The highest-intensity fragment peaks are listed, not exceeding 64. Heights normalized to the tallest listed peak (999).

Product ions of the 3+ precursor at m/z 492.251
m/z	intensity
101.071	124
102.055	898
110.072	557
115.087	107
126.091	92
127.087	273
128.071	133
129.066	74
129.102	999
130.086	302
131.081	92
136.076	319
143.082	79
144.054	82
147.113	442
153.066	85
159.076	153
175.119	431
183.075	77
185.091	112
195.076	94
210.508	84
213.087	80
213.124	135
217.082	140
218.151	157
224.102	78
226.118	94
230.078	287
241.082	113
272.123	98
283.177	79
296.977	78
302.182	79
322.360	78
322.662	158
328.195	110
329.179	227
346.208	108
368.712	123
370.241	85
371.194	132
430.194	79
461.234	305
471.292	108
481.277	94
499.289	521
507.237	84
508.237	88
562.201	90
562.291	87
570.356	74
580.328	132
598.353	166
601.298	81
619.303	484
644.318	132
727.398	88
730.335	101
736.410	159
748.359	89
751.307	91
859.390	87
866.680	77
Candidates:
1. KVAAEVEEGTDQAK (very high)
Modifications: none; Chemical formula: C61H103N17O25; Calculated monoisotopic mass: 1473.7311 Da; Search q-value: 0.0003; Source protein: MI domain-containing protein (PHATRDRAFT_50049, B7GCR5); Species: Phaeodactylum tricornutum; Order not fixed by the main ion series: K1-A4
Explained peaks:
101.071	124	imm. Q
102.055	898	imm. E
110.072	557	?
115.087	107	?
126.091	92	?
127.087	273	?
128.071	133	?
129.066	74	?
129.102	999	y1-H2O
130.086	302	y1-NH3
131.081	92	?
136.076	319	?
143.082	79	?
144.054	82	?
147.113	442	y1
153.066	85	?
159.076	153	?
175.119	431	?
183.075	77	?
185.091	112	?
195.076	94	?
210.508	84	?
213.087	80	?
213.124	135	?
217.082	140	?
218.151	157	y2
224.102	78	?
226.118	94	?
230.078	287	?
241.082	113	?
272.123	98	int(AAE)
283.177	79	?
296.977	78	?
302.182	79	?
322.360	78	?
322.662	158	?
328.195	110	y3-H2O
329.179	227	y3-NH3
346.208	108	y3
368.712	123	?
370.241	85	b4
371.194	132	int(VAAE)
430.194	79	y8-H2O++
461.234	305	y4
471.292	108	a5
481.277	94	b5-H2O
499.289	521	b5
507.237	84	?
508.237	88	?
562.201	90	?
562.291	87	y5
570.356	74	a6
580.328	132	?
598.353	166	b6
601.298	81	y6-H2O
619.303	484	y6
644.318	132	?
727.398	88	b7
730.335	101	y7-H2O
736.410	159	?
748.359	89	y7
751.307	91	?
859.390	87	y8-H2O
866.680	77	?

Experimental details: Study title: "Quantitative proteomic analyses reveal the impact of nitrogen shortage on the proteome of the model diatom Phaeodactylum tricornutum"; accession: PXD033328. The sample material stems from Phaeodactylum tricornutum. Recorded for this sample: strain: Pt1 CCMP2561; material: cells; time: 7 days. Proteins were proteolysed with trypsin. Setup: Q Exactive HF, HCD.